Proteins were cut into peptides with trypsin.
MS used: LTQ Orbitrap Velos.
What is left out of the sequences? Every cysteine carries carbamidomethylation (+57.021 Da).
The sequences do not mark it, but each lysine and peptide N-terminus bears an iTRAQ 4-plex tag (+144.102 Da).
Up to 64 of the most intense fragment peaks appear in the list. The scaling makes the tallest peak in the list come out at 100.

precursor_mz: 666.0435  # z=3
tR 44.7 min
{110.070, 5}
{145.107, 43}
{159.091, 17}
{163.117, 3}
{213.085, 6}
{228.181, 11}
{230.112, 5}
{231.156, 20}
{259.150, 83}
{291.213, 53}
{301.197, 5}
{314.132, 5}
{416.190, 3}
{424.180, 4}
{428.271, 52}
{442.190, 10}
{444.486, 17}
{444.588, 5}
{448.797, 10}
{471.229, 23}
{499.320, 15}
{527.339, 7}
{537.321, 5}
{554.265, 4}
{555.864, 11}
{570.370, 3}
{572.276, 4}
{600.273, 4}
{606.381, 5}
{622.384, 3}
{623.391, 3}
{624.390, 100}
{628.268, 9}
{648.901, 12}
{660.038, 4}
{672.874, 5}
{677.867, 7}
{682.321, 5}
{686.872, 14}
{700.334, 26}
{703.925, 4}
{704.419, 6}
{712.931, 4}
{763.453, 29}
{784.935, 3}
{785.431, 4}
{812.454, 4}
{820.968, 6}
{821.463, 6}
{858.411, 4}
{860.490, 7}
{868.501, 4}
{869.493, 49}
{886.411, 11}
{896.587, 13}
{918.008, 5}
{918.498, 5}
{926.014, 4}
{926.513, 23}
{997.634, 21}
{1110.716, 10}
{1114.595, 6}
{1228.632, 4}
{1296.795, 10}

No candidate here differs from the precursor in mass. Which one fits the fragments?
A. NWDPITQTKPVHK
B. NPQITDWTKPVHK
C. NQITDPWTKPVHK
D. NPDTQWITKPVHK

Option D: NPDTQWITKPVHK. Ion types: b and y; matched: 12 for A, 13 for B, 12 for C and 23 for D.

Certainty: very strong
Peak assignments: immonium H (110.070), tag ion (145.107), immonium W (159.091), internal PD (213.085), internal TQ (230.112), a1 (231.156), b1 (259.150), y1 (291.213), internal PDT (314.132), internal TQW (416.190), y2 (428.271), internal PDTQ (442.190), y5++ (448.797), b3 (471.229), y6++ (499.320), y3 (527.339), b4-H2O (554.265), y7++ (555.864), internal TKPV (570.370), b4 (572.276), y4-H2O (606.381), y4 (624.390), internal PDTQW (628.268), y8++ (648.901), precursor-H2O+++ (660.038), b9-H2O++ (677.867), b5-H2O (682.321), b9++ (686.872), b5 (700.334), y9-H2O++ (703.925), y9-NH3++ (704.419), y9++ (712.931), y10++ (763.453), b11++ (784.935), b11++ M+1 (785.431), y11-NH3++ (812.454), y11++ (820.968), y11++ M+1 (821.463), a6 (858.411), y12-H2O++ (860.490), y12++ (869.493), b6 (886.411), y5 (896.587), y6 (997.634), y7 (1110.716), y8 (1296.795)